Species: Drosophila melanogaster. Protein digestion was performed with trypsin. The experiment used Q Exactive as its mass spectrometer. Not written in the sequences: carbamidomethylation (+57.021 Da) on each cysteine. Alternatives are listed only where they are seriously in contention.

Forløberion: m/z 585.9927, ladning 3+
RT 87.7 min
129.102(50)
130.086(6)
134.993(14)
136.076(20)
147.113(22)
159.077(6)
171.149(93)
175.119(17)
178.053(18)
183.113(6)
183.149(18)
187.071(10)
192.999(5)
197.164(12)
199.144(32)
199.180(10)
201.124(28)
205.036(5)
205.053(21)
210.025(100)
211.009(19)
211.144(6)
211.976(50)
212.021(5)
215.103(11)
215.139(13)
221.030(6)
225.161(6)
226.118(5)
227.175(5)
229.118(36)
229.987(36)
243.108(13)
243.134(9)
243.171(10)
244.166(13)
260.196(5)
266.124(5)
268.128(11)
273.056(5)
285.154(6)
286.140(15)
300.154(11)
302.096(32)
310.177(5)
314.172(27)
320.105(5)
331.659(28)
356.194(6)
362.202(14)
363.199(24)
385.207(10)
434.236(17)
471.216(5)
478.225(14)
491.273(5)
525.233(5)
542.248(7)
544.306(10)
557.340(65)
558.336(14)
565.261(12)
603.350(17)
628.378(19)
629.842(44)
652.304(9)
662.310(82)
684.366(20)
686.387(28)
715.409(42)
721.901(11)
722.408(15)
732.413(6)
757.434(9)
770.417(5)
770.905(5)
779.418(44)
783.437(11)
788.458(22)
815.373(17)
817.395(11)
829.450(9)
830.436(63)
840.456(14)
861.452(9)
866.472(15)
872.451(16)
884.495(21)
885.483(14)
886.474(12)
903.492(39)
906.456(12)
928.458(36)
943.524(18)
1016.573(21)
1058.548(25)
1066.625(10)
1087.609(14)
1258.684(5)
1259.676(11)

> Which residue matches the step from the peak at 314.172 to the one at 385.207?
Peak-to-peak difference 71.035; matches alanine (A), residue mass 71.037.

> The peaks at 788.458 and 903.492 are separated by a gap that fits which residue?
Peak-to-peak difference 115.034; matches aspartate (D), residue mass 115.027.

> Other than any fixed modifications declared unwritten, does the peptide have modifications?
No.

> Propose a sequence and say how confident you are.
VVDALGNAIDGKGAINTK (confidence 0.99)

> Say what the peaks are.
129.102 y1-H2O; 130.086 y1-NH3; 147.113 y1; 171.149 a2; 199.144 b2; 243.108 internal GNA; 285.154 internal LGN; 286.140 internal VDA; 300.154 internal DAL; 314.172 b3; 356.194 internal ALGN; 362.202 y3; 385.207 b4; 544.306 y11++; 603.350 y6; 629.842 y13++; 686.387 y14++; 721.901 y15++; 722.408 y15++ isotope; 770.417 y16-H2O++; 770.905 y16-NH3++; 779.418 y16++; 788.458 y8; 885.483 y9-H2O; 886.474 y9-NH3; 903.492 y9; 1016.573 y10; 1087.609 y11; 1258.684 y13
Likely interfering peptide: IGRIEDVTPIPSDSTR/3 at m/z 585.98, with 175.119 y1; 363.199 y3; 478.225 y4; 565.261 y5; 662.310 y6; 684.366 b6; 783.437 b7; 872.451 y8